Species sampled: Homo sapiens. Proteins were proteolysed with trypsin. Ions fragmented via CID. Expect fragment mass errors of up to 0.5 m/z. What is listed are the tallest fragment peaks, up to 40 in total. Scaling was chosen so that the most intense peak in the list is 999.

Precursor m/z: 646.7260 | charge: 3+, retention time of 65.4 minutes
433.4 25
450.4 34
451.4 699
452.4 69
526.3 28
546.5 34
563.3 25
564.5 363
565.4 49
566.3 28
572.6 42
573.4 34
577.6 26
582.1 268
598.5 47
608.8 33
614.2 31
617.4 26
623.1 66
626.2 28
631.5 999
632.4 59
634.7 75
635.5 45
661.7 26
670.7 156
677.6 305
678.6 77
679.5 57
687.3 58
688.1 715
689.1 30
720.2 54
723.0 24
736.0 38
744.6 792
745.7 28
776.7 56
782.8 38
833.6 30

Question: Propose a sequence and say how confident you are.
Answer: (tmtpro)-QLGTESNQVLIK(tmtpro) [0.99]

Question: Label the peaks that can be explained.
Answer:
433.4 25 n/a
450.4 34 n/a
451.4 699 y1
452.4 69 y1 iso1
526.3 28 n/a
546.5 34 n/a
563.3 25 n/a
564.5 363 y2
565.4 49 y2 iso1
566.3 28 n/a
572.6 42 n/a
573.4 34 n/a
577.6 26 n/a
582.1 268 b8^2+
598.5 47 n/a
608.8 33 n/a
614.2 31 n/a
617.4 26 n/a
623.1 66 n/a
626.2 28 n/a
631.5 999 b9^2+
632.4 59 n/a
634.7 75 n/a
635.5 45 n/a
661.7 26 n/a
670.7 156 n/a
677.6 305 y3
678.6 77 y3 iso1
679.5 57 n/a
687.3 58 n/a
688.1 715 b10^2+
689.1 30 n/a
720.2 54 n/a
723.0 24 n/a
736.0 38 n/a
744.6 792 b11^2+
745.7 28 n/a
776.7 56 y4
782.8 38 n/a
833.6 30 b5